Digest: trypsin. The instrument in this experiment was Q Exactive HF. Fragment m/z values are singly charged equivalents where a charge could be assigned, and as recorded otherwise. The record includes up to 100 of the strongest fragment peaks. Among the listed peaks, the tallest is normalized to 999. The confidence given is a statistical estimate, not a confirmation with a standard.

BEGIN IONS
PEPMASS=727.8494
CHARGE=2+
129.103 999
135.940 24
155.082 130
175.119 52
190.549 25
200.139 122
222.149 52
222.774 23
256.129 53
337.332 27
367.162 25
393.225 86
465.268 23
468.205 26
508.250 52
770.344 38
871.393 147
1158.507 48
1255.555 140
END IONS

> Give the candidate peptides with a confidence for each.
AKPGTETFDDFAR
Confidence in the match: 99%

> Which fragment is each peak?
{"y1": 175.119, "b2": 200.139, "int. PGT": 256.129, "y3": 393.225, "y4": 508.250, "y6": 770.344, "y7": 871.393, "y10": 1158.507, "y11": 1255.555}

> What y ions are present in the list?
y1, y3, y4, y6, y7, y10 and y11.

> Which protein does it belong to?
Glucose-methanol-choline oxidoreductase N-terminal domain-containing protein (SMACR_06860, A0A8S8Z9Q7), residues 318 to 330.

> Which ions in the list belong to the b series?
b2.

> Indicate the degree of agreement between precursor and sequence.
The m/z should be 727.8492 in theory, so the error is +0.3 ppm.